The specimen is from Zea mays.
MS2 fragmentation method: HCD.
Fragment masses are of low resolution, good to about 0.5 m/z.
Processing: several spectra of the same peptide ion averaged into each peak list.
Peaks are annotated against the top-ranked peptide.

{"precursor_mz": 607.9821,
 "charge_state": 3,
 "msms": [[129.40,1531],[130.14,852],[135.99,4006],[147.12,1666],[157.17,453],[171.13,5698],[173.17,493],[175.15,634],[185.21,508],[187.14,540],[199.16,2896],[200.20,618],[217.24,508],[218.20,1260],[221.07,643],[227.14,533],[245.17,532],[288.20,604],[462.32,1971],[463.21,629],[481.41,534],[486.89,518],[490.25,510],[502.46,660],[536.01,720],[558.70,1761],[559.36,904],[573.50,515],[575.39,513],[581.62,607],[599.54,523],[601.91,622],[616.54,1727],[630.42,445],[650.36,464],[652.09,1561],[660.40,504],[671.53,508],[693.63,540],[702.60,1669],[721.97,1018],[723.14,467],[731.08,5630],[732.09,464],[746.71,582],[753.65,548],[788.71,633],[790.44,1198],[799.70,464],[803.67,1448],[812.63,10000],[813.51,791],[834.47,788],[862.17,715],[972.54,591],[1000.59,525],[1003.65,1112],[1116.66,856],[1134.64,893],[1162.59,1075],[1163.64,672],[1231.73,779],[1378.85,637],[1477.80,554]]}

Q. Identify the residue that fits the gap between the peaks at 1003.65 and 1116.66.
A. The spacing comes out at 113.01. That corresponds to leucine or isoleucine (L/I), residue mass 113.08.

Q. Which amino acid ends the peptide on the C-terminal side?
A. Lysine [K].

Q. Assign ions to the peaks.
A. y1 +K at 147.12; y2 +A at 218.20; y4 +PF at 462.32; y7 +PC(cam)A at 790.44; y9 +GR at 1003.65; y9^2 at 502.46; y10 +L at 1116.66; y10^2 at 558.70; y11 +D at 1231.73; y11^2 at 616.54; y12^2 +A at 652.09; y13^2 +T at 702.60; y14^2 +G at 731.08; y15^2 +Y at 812.63; y16^2 +V at 862.17; b2 +VV at 199.16; y1-NH3 at 130.14; y14-H2O^2 at 721.97; a2 at 171.13; immonium Y at 135.99; y4 M+1 at 463.21

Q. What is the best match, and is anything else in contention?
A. VVYGTADLGRPC(cam)APFAK [99%]

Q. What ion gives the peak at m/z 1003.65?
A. The ion at m/z 1003.65 is y9, corresponding to the last 9 residues (GRPCAPFAK), charge 1+.

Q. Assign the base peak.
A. The ion at m/z 812.63 is y15^2, corresponding to the last 15 residues (YGTADLGRPCAPFAK), charge 2+.

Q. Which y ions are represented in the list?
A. y1, y2, y4, y7, y9, y10, y11, y12, y13, y14, y15 and y16.

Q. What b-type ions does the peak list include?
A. b2.